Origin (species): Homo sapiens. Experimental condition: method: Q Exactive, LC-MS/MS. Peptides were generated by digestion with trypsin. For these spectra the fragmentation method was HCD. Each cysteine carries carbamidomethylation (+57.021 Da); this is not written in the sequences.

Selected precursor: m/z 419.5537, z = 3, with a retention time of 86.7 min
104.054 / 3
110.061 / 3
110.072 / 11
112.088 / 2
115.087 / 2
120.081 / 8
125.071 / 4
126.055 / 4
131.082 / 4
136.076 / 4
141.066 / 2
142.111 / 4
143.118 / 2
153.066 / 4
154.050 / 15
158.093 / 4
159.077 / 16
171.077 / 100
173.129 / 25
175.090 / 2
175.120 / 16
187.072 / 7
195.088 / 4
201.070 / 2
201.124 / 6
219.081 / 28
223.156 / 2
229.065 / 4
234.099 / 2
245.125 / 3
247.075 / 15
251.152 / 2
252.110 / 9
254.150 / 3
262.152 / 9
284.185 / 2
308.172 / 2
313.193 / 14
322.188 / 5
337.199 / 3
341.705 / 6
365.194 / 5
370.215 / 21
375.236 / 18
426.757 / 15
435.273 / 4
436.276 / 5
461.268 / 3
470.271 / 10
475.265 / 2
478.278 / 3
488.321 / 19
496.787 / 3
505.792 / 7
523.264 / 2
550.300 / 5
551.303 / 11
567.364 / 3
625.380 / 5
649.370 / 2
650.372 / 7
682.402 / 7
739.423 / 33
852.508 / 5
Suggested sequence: N(+0.98)MASLGGHIISR
How sure: 0.99
Could also be: none in contention
Molecular formula: C52H89N17O17S; Theoretical neutral mass: 1255.6343 Da; Explained intensity: 60%; Backbone bonds with an ion: 10 of 11; From protein: Aldehyde oxidase (AOX1, Q06278); Location: 351-362; Taxon: Homo sapiens; Precursor neutral mass: 1255.639 Da
Peak annotations:
739.423  y7
219.081  a2
173.129  int. SL-CO
370.215  y7++
488.321  y4
375.236  y3
175.120  y1
159.077  int. AS
426.757  y8++
247.075  b2
313.193  y5++
110.072  imm. H
470.271  y9++
252.110  int. GGH
262.152  y2
505.792  y10++
682.402  y6
341.705  y6++
201.124  int. SL
365.194  int. LGGH
625.380  y5
852.508  y8
229.065  b2-H2O
195.088  int. GH
158.093  y1-NH3
131.082  int. AS-CO
496.787  y10-H2O++
104.054  imm. M
245.125  y2-NH3
461.268  y9-H2O++
141.066  int. AS-H2O
223.156  int. HI-CO
112.088  imm. R-NH3
251.152  int. HI
308.172  int. GHI